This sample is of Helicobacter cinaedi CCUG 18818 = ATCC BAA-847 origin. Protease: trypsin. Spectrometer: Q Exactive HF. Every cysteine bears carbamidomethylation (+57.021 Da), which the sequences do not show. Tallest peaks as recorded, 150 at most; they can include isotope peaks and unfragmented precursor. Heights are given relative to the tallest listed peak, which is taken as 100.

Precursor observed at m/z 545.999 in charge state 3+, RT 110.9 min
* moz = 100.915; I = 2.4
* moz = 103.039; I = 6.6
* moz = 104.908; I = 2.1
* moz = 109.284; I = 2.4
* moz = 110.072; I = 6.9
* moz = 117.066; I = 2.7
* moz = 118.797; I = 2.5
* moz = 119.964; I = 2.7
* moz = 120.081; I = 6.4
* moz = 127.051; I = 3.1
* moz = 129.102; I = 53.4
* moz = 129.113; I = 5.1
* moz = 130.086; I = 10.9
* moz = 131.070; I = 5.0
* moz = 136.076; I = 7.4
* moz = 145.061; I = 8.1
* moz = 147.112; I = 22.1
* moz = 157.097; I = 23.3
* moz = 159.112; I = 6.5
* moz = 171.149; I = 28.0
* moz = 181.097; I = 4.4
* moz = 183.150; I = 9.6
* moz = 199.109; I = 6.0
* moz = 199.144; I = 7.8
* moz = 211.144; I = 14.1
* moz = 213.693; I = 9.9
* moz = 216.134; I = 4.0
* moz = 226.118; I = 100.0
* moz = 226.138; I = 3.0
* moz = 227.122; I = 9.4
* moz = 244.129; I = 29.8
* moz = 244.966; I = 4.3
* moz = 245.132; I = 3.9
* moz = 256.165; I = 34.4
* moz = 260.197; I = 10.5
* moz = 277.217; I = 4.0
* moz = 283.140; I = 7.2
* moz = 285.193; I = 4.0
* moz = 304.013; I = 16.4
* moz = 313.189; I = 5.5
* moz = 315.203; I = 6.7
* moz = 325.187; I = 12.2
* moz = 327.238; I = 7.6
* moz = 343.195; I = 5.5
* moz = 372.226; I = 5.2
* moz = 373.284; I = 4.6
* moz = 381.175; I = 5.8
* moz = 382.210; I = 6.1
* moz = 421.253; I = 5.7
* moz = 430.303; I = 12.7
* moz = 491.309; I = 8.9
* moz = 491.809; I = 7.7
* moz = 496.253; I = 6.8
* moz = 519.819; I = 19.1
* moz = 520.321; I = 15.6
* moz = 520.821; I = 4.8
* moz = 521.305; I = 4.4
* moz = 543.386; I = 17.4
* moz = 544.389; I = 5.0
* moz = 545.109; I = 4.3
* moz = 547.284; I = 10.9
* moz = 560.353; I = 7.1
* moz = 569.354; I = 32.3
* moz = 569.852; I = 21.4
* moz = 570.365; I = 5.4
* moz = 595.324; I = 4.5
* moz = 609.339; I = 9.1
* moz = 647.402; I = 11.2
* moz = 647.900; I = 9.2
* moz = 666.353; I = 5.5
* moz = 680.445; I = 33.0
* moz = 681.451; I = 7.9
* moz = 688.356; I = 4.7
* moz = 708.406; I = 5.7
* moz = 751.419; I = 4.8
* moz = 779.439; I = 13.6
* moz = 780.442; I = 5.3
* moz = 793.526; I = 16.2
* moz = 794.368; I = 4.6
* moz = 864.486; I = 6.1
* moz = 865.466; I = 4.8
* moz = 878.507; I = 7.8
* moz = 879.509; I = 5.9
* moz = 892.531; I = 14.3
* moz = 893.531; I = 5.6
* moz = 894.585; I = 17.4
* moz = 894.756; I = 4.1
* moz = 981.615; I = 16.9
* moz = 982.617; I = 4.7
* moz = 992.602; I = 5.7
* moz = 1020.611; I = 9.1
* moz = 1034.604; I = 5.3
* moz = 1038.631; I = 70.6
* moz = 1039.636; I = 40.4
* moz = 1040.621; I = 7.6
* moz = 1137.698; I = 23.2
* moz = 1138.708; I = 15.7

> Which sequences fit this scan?
1. GSVVGVVGSTLHLGLIK	confident

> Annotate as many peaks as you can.
110.07 is H immonium; 117.07 is a(2); 127.05 is b(2)-H2O; 129.10 is y(1)-H2O; 130.09 is y(1)-NH3; 145.06 is b(2); 147.11 is y(1); 157.10 is internal-VG; 171.15 is internal-VV-CO; 199.14 is internal-VV; 216.13 is a(3); 226.12 is b(3)-H2O; 227.12 is b(3)-H2O iso1; 244.13 is b(3); 245.13 is b(3) iso1; 256.17 is internal-VVG; 260.20 is y(2); 313.19 is internal-GVVG; 315.20 is a(4); 325.19 is b(4)-H2O; 343.20 is b(4); 373.28 is y(3); 382.21 is b(5)-H2O; 421.25 is internal-LHLG; 430.30 is y(4); 491.31 is y(9)++; 491.81 is y(9)++ iso1; 519.82 is y(10)++; 520.32 is y(10)++ iso1; 520.82 is y(10)++ iso2; 543.39 is y(5); 544.39 is y(5) iso1; 560.35 is y(11)-H2O++; 569.35 is y(11)++; 569.85 is y(11)++ iso1; 647.40 is y(13)++; 647.90 is y(13)++ iso1; 680.45 is y(6); 681.45 is y(6) iso1; 793.53 is y(7); 894.59 is y(8); 981.62 is y(9); 982.62 is y(9) iso1; 1020.61 is y(10)-H2O; 1038.63 is y(10); 1039.64 is y(10) iso1; 1137.70 is y(11); 1138.71 is y(11) iso1